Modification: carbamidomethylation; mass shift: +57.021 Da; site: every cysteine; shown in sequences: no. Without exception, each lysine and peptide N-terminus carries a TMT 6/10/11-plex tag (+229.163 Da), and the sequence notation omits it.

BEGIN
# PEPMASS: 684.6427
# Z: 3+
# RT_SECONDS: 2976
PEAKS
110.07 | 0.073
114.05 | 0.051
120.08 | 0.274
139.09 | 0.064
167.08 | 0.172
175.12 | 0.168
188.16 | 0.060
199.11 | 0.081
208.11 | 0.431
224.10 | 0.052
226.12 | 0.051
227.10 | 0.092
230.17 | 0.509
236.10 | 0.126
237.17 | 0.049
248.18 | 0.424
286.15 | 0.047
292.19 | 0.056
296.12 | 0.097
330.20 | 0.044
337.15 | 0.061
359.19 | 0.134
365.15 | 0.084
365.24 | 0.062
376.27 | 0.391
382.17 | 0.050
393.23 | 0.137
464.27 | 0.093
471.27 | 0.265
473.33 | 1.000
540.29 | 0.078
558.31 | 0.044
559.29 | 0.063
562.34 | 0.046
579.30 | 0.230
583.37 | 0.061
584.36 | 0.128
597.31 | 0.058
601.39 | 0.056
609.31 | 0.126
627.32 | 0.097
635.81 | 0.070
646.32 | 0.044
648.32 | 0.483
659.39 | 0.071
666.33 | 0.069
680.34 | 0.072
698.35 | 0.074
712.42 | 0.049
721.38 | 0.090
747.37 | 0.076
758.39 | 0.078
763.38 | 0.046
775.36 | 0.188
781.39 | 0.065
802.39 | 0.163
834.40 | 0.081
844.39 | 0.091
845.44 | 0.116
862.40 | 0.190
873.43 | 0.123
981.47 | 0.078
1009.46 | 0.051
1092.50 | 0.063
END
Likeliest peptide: YADS(ph)PGASS(ph)PEQPK
Assignment confidence: likely
Other contenders: YADS(ph)PGAS(ph)SPEQPK - long shot; YADSPGAS(ph)S(ph)PEQPK - long shot
Source protein: ETS-related transcription factor Elf-1 (ELF1, P32519); Residues: 160-173; Protein's organism: Homo sapiens; Observed mass: 2050.906 Da
Explained peaks, assuming the first: int(PGA) 226.12, cleaved tag 230.17, y(2)^2+ 237.17, a(1) 365.24, y(1) 376.27, b(1) 393.23, b(2) 464.27, y(2) 473.33, b(3) 579.30, y(3)-18 583.37, y(3)-17 584.36, y(3) 601.39, b(4)-98 648.32, y(4)-18 712.42, b(6)-98 802.39, b(7)-98 873.43

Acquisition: Organism of origin: Homo sapiens. The sample: strain: KKU-213; material: biliary tract cancer cells; extract: IMAC phosphopeptide enrichment. Digestion: trypsin. MS instrument: Q Exactive.